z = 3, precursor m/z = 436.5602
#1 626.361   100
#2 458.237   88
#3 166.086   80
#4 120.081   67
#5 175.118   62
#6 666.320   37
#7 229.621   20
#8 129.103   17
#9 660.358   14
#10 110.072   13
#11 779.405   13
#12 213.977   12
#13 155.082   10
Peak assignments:
y1 +R: 175.118
y4 +PGE: 458.237
y4(2+): 229.621
b7: 666.320
b8 +L: 779.405
int PG: 155.082
imm H: 110.072
Rank 1: AAIHSGELAPGER (prob. 90%)
PTMs: none | Formula: C55H90N18O19 | Theoretical neutral mass: 1306.6630 Da | Matched intensity: 46% | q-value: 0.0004 | Observed mass: 1306.659 Da | Order not shown by the fragments: A1-E7, P10-E12

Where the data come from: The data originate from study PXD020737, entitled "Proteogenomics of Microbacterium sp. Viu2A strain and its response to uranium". Organism of origin: Microbacterium sp. Shotgun proteomics of the bacterium Microbacterium sp. Viu2A exposed to 10 µM uranyl nitrate versus an unexposed control. Cells were sampled 30 min, 4 h and 24 h after exposure, and proteins were identified against a database derived from the strain's complete genome. Experimental condition: strain: Viu2A. Cleaved with trypsin. Acquisition instrument: Q Exactive HF.